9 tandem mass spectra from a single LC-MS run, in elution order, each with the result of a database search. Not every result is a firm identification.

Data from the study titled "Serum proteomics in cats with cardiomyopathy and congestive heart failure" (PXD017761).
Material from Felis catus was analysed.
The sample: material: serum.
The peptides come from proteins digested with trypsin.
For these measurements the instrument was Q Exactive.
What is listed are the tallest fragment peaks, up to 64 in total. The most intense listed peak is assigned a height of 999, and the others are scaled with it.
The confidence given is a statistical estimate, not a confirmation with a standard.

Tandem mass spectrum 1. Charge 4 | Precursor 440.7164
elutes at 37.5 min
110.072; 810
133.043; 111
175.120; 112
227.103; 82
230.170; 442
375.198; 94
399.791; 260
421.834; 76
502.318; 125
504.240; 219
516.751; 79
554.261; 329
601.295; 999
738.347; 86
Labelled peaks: nothing assigned
First choice: unidentified
Neutral mass: 1758.836 Da

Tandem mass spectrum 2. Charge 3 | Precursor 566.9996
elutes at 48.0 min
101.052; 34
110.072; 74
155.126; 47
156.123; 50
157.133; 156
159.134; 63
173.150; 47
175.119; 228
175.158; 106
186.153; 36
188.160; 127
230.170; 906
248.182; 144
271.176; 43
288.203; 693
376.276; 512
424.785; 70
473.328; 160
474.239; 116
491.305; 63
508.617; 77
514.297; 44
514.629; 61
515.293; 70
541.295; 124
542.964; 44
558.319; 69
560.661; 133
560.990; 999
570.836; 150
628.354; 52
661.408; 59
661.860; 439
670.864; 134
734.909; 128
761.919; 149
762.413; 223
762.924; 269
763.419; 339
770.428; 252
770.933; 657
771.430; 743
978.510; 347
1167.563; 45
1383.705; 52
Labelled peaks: nothing assigned
First choice: unknown
Neutral mass: 1697.977 Da

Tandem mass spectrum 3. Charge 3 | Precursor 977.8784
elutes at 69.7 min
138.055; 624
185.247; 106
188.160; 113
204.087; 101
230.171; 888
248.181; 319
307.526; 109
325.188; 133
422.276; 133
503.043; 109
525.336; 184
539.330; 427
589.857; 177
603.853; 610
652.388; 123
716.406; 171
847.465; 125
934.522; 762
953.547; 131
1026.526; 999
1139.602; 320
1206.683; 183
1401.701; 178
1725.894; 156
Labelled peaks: 1026.526 y9+; 1139.602 y10+; 1725.894 y15+; 422.276 b4++; 539.330 b6++; 1206.683 b7+; 603.853 b7++; 652.388 b8++; 716.406 b9++; 847.465 b11++; 953.547 b13++; 325.188 internal PQV; 230.171 cleaved tag
First choice: (+229.16)-AK(+229.16)GQPHEPQVYVLPPAQEELSR [90%]
Formula: C126[13C]8H213N33[15N]2O38; Calculated mass: 2930.6020 Da; Neutral mass: 2930.613 Da

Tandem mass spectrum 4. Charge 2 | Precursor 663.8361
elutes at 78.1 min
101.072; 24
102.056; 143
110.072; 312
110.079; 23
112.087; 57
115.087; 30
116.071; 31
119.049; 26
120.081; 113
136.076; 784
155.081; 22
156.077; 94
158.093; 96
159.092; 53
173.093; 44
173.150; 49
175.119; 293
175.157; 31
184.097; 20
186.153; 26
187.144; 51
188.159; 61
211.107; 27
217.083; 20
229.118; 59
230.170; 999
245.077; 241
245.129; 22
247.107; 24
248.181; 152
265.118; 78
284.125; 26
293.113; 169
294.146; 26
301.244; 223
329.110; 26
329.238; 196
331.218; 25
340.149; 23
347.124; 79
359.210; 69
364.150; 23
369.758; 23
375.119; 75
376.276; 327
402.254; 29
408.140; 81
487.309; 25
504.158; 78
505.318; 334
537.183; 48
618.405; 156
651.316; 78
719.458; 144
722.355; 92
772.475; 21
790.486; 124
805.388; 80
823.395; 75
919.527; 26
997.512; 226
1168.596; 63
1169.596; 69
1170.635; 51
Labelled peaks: nothing assigned
First choice: no confident match
Neutral mass: 1325.658 Da

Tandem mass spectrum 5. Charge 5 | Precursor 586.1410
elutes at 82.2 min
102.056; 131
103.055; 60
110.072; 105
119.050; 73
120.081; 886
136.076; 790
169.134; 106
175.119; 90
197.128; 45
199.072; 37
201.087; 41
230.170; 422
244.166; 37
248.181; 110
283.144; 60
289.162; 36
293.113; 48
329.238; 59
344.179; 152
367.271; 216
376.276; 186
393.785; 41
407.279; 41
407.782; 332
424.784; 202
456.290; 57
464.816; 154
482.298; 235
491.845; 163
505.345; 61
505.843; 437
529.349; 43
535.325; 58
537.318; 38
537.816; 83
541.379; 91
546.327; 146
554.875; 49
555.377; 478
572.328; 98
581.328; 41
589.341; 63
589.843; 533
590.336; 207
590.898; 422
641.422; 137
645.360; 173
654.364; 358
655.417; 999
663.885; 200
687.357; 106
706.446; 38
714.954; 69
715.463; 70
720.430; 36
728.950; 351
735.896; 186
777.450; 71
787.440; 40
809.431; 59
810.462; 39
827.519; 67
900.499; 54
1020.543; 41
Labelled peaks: nothing assigned
First choice: unidentified
Neutral mass: 2925.669 Da

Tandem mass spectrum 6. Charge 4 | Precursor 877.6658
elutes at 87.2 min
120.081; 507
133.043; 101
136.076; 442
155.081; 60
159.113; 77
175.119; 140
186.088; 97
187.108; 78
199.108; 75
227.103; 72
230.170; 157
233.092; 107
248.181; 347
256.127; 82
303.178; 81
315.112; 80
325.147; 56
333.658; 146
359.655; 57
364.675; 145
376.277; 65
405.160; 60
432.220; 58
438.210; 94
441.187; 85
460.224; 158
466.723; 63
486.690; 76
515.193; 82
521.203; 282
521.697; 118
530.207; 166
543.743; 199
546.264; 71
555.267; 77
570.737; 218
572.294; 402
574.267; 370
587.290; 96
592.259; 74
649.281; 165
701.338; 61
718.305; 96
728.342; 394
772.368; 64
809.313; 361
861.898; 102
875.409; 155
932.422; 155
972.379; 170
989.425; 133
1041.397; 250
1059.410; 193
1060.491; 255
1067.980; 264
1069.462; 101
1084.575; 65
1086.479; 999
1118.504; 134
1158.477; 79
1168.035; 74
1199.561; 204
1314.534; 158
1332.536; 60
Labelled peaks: nothing assigned
First choice: no confident match
Neutral mass: 3506.634 Da
Part of the spectrum fits: (+229.16)-DSC(+57.02)GC(+57.02)YSVSSVLPGC(+57.02)AEPWNR, 3+, precursor 877.39. Ions: 175.119 y1+; 572.294 y4+; 592.259 b3+; 649.281 b4+; 701.338 y5+; 809.313 b5+; 972.379 b6+; 989.425 y8+; 1059.410 b7+; 1086.479 y9+; 1158.477 b8+; 1199.561 y10+; 1332.536 b10+

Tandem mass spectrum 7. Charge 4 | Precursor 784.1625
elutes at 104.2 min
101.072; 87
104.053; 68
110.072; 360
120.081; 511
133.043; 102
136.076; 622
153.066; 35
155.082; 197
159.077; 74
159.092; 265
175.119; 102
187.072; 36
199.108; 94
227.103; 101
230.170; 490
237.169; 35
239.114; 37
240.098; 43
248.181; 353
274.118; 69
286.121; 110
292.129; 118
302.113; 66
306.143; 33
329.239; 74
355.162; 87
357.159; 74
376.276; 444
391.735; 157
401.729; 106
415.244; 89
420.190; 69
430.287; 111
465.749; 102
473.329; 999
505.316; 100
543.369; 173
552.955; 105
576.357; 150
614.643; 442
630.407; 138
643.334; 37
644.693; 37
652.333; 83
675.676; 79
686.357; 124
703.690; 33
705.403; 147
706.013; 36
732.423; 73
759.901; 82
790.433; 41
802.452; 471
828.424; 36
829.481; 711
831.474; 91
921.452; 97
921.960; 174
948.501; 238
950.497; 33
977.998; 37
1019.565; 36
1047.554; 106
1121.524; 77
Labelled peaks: 376.276 y1+; 473.329 y2+; 237.169 y2++; 329.239 b1+; 430.287 b2+; 543.369 b3+; 630.407 b4+; 790.433 b5+; 948.501 b7+; 420.190 internal YQQ; 101.072 immonium Q; 104.053 immonium M; 133.043 immonium C(cam); 136.076 immonium Y; 159.092 immonium W; 230.170 cleaved tag
First choice: (+229.16)-VTISC(+57.02)TGVGSSVYWYQQIPGM(+15.99)TPK(+229.16) [85%]
Formula: C135[13C]8H223N31[15N]2O41S2; Calculated mass: 3132.6030 Da; Organism: Felis catus; Neutral mass: 3132.621 Da

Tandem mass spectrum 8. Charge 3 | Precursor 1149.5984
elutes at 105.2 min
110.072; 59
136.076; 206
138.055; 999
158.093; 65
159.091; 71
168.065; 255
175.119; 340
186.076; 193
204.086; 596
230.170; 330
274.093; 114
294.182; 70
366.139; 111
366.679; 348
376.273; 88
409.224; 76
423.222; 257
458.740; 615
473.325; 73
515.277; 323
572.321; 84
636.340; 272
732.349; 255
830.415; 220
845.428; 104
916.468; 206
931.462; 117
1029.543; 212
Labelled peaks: 175.119 y1+; 830.415 y7+; 931.462 y8+; 732.349 b4+; 366.679 b4++; 845.428 b5+; 423.222 b5++; 916.468 b6+; 458.740 b6++; 1029.543 b7+; 515.277 b7++; 636.340 b9++; 158.093 y1-NH3+; 110.072 immonium H; 136.076 immonium Y; 230.170 cleaved tag
First choice: (+229.16)-YSHDIALLELDEPLTLNSYVTPIC(+57.02)VADR [90%]
Formula: C151[13C]4H245N36[15N]O49S; Calculated mass: 3445.7642 Da; Organism: Felis catus; Neutral mass: 3445.773 Da

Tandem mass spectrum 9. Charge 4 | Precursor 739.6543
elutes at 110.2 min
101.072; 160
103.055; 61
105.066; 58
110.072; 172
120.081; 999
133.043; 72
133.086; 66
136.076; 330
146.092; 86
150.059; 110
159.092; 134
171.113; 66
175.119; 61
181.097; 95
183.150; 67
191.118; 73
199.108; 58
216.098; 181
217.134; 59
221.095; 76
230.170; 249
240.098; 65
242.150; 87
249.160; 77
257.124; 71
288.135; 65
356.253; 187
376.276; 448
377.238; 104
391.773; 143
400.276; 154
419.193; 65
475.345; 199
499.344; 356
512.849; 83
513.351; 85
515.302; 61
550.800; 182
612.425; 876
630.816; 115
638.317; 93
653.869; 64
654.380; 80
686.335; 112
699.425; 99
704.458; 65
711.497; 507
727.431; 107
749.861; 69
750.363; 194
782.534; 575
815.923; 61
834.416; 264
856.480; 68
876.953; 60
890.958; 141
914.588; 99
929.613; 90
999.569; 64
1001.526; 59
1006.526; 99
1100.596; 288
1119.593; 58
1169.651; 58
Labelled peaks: nothing assigned
First choice: unknown
Neutral mass: 2954.588 Da